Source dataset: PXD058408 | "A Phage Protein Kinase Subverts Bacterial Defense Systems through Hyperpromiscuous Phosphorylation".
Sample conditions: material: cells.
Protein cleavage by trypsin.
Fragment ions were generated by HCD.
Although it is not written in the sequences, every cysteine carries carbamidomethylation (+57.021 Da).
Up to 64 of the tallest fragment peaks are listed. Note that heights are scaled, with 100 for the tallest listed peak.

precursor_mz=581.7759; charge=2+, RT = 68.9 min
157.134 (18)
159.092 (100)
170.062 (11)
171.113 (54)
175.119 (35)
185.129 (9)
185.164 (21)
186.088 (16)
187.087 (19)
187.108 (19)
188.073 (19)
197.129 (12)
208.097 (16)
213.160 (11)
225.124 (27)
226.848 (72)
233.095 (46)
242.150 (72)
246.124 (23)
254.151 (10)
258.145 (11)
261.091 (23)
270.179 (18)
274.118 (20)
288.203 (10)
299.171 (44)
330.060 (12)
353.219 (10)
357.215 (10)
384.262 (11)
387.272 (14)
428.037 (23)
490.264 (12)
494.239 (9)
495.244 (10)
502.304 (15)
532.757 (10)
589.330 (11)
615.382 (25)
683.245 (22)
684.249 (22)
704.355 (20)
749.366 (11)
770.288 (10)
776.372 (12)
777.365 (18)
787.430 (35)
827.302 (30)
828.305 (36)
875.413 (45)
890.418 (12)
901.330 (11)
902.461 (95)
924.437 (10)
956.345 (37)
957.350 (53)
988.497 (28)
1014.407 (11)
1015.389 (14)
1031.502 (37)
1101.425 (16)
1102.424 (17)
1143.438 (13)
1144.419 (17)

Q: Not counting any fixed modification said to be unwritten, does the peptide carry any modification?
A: No, there is none to report.

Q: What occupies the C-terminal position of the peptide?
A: R (arginine).

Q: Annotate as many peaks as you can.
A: 175.119 y_1; 288.203 y_2; 387.272 y_3; 502.304 y_4; 615.382 y_5; 787.430 y_7; 902.461 y_8; 1031.502 y_9; 261.091 b_2; 233.095 a_2

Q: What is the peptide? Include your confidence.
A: {"MEDGDLDVLR": "99%"}

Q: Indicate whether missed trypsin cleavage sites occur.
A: No, none.

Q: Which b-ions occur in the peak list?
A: b2.

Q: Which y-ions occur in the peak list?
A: y1, y2, y3, y4, y5, y7, y8 and y9.